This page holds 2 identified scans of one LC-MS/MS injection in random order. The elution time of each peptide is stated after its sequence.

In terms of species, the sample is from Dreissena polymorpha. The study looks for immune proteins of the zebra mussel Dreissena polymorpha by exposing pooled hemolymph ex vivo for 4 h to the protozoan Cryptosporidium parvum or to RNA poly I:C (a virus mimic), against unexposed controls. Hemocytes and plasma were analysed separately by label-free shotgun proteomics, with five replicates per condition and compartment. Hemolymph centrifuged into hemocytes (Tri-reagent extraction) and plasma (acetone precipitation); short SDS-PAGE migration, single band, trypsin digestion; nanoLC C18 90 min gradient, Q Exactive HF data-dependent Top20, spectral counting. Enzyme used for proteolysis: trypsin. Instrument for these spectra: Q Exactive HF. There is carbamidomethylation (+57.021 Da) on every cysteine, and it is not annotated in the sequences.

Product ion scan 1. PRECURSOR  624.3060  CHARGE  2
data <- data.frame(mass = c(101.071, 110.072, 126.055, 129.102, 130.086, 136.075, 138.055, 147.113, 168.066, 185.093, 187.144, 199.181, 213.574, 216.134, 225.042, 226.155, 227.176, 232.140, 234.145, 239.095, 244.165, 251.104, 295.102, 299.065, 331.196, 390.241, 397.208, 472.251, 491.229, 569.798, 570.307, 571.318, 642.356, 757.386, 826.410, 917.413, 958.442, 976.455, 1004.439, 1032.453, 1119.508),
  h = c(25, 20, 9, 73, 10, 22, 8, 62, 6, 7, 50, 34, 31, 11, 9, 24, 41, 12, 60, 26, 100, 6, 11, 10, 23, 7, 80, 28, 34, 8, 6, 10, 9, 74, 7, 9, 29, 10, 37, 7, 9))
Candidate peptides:
- RLSDVAN[+0.9840]CSPK	secure, 99%
Explained peaks: y1-H2O at 129.10; y1-NH3 at 130.09; y1 at 147.11; y2-H2O at 226.16; y2 at 244.17; y3 at 331.20; b4 at 472.25; y4 at 491.23; b5 at 571.32; b6 at 642.36; b7 at 757.39; b8 at 917.41; a9 at 976.46; b9 at 1004.44
Retention time: 24.6 min

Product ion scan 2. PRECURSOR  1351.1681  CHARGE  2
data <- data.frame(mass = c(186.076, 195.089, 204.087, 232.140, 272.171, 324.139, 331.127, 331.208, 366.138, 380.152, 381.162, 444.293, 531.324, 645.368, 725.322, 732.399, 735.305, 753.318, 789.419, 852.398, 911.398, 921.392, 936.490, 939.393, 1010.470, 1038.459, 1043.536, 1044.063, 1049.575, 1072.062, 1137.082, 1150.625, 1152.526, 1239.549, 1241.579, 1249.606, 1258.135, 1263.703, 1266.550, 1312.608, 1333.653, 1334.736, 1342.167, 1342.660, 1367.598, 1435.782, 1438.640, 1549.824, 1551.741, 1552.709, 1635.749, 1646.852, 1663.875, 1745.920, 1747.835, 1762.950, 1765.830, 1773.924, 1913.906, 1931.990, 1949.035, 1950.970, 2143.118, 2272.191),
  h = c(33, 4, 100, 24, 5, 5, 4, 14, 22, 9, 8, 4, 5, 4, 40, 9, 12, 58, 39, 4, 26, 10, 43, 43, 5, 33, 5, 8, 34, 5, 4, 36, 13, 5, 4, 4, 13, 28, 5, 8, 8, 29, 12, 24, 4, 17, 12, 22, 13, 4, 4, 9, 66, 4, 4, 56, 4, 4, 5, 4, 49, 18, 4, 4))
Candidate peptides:
- ADGSVEGHWVNNTALTLFGSNSIVGR	secure, 99%
Explained peaks: int. GH at 195.09; y2 at 232.14; b4 at 331.13; y3 at 331.21; y4 at 444.29; y5 at 531.32; y6 at 645.37; a8 at 725.32; y7 at 732.40; b8-H2O at 735.31; b8 at 753.32; y8 at 789.42; a9 at 911.40; b9-H2O at 921.39; y9 at 936.49; b9 at 939.39; a10 at 1010.47; b10 at 1038.46; y19 2+ at 1043.54; y10 at 1049.58; y20 2+ at 1072.06; y11 at 1150.63; b11 at 1152.53; y24-NH3 2+ at 1249.61; y24 2+ at 1258.14; y12 at 1263.70; b12 at 1266.55; y13 at 1334.74; p-H2O 2+ at 1342.17; p-NH3 2+ at 1342.66; b13 at 1367.60; y14 at 1435.78; b14 at 1438.64; y15 at 1549.82; b15 at 1551.74; b16-NH3 at 1635.75; y16-NH3 at 1646.85; y16 at 1663.88; y17-NH3 at 1745.92; b17-H2O at 1747.84; y17 at 1762.95; b17 at 1765.83; y18-NH3 at 1931.99; y18 at 1949.04; y20 at 2143.12
Retention time: 79.6 min